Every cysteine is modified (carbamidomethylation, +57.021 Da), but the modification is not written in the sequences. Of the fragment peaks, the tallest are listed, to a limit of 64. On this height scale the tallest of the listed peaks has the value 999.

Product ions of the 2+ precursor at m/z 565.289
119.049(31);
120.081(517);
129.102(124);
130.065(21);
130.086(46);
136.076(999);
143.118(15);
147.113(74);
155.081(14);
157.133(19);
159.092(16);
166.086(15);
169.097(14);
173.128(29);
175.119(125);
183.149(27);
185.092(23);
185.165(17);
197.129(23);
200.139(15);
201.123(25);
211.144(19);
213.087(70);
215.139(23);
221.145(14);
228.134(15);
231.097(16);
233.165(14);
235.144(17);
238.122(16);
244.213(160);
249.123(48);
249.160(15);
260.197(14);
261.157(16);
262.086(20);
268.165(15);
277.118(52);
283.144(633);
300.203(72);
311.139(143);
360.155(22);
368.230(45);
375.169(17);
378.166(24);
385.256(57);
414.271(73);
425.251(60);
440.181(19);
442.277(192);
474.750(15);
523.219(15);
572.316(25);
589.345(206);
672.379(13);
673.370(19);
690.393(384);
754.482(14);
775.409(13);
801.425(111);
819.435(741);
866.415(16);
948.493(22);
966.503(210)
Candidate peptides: {"YFETFGPIR": "99%"}
Modified residues: none
Formula: C55H76N12O14
Theoretical neutral mass: 1128.5604 Da
Explained intensity: 82%
Cleavages seen: 7 of 8
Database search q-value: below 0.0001
Taxon: Entamoeba histolytica
Observed mass: 1128.563 Da
Identified fragments: 136.076 is immonium Y, 819.435 is y7, 283.144 is a2, 120.081 is immonium F, 690.393 is y6, 966.503 is y8, 589.345 is y5, 442.277 is y4, 311.139 is b2, 175.119 is y1, 801.425 is y7-H2O, 213.087 is internal ET-H2O, 425.251 is y4-NH3, 385.256 is y3, 277.118 is internal FE, 249.123 is internal TF, 368.230 is y3-NH3, 183.149 is internal PI-CO, 572.316 is y5-NH3, 378.166 is internal FET, 948.493 is y8-H2O, 360.155 is internal FET-H2O, 211.144 is internal PI, 440.181 is b3, 673.370 is y6-NH3, 231.097 is internal ET, 523.219 is b4-H2O, 474.750 is y8-H2O 2+, 268.165 is internal GPI, 155.081 is internal GP, 672.379 is y6-H2O

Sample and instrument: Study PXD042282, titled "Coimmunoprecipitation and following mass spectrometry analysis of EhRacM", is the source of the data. This one is from Entamoeba histolytica HM-1:IMSS. The sample: strain: HM-1:IMSS; material: trophozoites; genotype: HA-EhRacM overexpression; treatment: DSP crosslinking; medium: BIS medium; extract: anti-HA co-immunoprecipitation eluate. Enzyme used for proteolysis: trypsin. The mass spectrometer was Orbitrap Fusion Lumos.